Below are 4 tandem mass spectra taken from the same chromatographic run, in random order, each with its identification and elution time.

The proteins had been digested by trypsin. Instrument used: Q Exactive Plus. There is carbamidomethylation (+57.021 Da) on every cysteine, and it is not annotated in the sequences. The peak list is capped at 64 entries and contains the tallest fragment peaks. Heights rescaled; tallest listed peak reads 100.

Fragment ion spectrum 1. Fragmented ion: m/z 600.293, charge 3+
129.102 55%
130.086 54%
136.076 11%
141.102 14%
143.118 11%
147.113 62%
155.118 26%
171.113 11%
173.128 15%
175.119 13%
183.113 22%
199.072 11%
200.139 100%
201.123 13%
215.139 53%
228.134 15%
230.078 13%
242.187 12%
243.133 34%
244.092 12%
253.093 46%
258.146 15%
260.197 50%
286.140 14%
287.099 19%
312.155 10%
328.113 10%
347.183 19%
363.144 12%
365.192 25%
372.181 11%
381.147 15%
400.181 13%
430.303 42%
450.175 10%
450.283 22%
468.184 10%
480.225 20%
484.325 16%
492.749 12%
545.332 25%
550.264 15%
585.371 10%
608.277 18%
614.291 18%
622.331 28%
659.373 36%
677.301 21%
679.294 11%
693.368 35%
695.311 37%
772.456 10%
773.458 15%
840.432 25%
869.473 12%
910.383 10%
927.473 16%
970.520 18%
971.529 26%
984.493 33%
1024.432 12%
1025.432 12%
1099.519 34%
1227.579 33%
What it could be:
#1 IEESLGAN(deam)GSFAGDKFR, probability 99%
Labelled peaks: 175.12: y1, 450.28: y3, 622.33: y5, 693.37: y6, 347.18: y6 2+, 840.43: y7, 927.47: y8, 984.49: y9, 492.75: y9 2+, 1099.52: y10, 550.26: y10 2+, 1227.58: y12, 614.29: y12 2+, 243.13: b2, 372.18: b3, 215.14: a2, 244.09: internal-GAN(deam), 258.15: internal-SLG
Elution time: 85.3 minutes

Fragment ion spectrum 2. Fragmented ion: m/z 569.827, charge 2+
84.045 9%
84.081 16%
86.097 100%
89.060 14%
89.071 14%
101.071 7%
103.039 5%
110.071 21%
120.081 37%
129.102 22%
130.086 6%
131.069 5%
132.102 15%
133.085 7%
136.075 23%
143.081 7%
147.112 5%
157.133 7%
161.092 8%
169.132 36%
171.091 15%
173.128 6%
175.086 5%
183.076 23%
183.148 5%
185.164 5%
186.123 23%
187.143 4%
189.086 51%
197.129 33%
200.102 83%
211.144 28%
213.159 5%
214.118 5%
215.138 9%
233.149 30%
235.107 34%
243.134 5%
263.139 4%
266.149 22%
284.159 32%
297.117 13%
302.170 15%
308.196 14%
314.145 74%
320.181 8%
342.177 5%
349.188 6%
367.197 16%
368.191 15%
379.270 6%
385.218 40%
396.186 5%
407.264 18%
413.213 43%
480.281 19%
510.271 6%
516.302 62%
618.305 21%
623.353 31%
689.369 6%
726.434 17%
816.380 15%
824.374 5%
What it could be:
#1 AQNVPLPVSTL, probability 99%
Labelled peaks: 132.10: y1, 233.15: y2, 320.18: y3, 516.30: y5, 726.43: y7, 200.10: b2, 314.15: b3, 413.21: b4, 510.27: b5, 623.35: b6, 215.14: y2-H2O, 302.17: y3-H2O, 183.08: b2-NH3, 297.12: b3-NH3, 396.19: b4-NH3, 385.22: a4, 161.09: internal-ST-CO, 169.13: internal-VP-CO, 183.15: internal-PL-CO, 186.12: internal-NV-CO, 189.09: internal-ST, 197.13: internal-VP, 211.14: internal-PL, 214.12: internal-NV, 266.15: internal-PVS-H2O, 284.16: internal-PVS, 308.20: internal-PLP, 342.18: internal-QNV, 407.26: internal-VPLP, 84.05: imm Q-NH3, 86.10: imm L/I, 101.07: imm Q
Elution time: 117.5 minutes

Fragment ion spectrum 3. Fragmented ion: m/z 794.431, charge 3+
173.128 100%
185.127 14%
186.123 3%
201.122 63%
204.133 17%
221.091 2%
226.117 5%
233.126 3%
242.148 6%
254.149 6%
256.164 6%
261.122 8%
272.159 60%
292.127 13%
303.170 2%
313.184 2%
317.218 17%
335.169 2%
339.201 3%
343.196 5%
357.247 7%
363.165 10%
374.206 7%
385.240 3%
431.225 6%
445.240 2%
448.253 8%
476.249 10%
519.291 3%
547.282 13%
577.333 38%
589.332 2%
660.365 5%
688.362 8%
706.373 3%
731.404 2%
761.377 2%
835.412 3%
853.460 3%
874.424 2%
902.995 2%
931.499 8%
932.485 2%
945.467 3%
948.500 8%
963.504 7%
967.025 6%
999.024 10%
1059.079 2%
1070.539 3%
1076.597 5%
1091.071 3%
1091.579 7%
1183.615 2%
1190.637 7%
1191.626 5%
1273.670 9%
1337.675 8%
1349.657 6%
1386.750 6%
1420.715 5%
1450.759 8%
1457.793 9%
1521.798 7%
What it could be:
#1 TVAIAGYALALM(ox)NKLEEPYLGK, probability 99%
Labelled peaks: 204.13: y2, 317.22: y3, 577.33: y5, 706.37: y6, 835.41: y7, 948.50: y8, 1076.60: y9, 1190.64: y10, 1337.68: y11, 1450.76: y12, 1521.80: y13, 853.46: y15 2+, 963.50: y17 2+, 999.02: y18 2+, 1091.07: y20 2+, 201.12: b2, 272.16: b3, 385.24: b4, 1191.63: b12, 186.12: y2-H2O, 688.36: y6-H2O, 1273.67: y11-CH4SO, 1386.75: y12-CH4SO, 1457.79: y13-CH4SO, 931.50: y17-CH4SO 2+, 967.03: y18-CH4SO 2+, 1059.08: y20-CH4SO 2+, 254.15: b3-H2O, 173.13: a2, 357.25: a4, 185.13: internal-AI, 221.09: internal-GY, 233.13: internal-PY-CO, 242.15: internal-IAG, 256.16: internal-AIA, 261.12: internal-PY, 292.13: internal-AGY, 313.18: internal-AIAG, 363.17: internal-AGYA, 374.21: internal-PYL, 431.23: internal-PYLG, 1091.58: y20 2+ iso1
Elution time: 155.3 minutes

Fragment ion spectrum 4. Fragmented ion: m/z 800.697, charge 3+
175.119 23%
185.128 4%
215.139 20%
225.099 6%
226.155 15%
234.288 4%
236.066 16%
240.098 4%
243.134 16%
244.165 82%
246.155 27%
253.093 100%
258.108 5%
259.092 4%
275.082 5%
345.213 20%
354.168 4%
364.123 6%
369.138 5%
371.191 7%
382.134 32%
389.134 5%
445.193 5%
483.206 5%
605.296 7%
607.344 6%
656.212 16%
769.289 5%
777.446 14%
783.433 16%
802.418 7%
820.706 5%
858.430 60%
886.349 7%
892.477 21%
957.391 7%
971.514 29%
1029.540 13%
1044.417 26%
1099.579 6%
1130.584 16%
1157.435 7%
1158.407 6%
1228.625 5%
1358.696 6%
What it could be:
#1 DHENCISGEDITHN(deam)GIVYTPK, probability 99%
Labelled peaks: 244.17: y2, 345.21: y3, 607.34: y5, 777.45: y7, 892.48: y8, 1029.54: y9, 1130.58: y10, 1358.70: y12, 253.09: b2, 382.13: b3, 656.21: b5, 769.29: b6, 226.16: y2-H2O, 364.12: b3-H2O, 225.10: a2, 215.14: internal-IT, 275.08: internal-NC
Elution time: 83.5 minutes